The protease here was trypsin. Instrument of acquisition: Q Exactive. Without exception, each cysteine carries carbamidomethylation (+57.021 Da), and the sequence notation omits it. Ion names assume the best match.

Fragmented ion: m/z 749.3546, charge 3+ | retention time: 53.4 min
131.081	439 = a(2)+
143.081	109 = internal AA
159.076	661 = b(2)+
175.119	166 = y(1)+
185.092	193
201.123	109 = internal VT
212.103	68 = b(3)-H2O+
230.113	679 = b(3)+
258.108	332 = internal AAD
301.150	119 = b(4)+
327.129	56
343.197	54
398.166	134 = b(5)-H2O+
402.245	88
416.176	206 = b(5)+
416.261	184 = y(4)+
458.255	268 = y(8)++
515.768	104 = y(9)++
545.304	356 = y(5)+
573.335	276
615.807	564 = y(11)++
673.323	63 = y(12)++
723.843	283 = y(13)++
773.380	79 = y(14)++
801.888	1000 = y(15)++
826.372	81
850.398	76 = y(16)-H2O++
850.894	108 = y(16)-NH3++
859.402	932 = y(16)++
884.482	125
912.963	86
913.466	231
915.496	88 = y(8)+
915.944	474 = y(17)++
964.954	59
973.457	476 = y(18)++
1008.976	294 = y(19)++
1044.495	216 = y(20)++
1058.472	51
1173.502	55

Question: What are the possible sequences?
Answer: SAAADIDGVTDAEDRVDELGAR - 99%

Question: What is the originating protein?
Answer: Tetratrico peptide repeat group 5 domain-containing protein (CAB90_01886, A0A2I7W788), residues 226 to 247 (not unique: other genes encoding it, 5).

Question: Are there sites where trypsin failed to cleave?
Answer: Missed cleavages: 1; C-terminal to R15.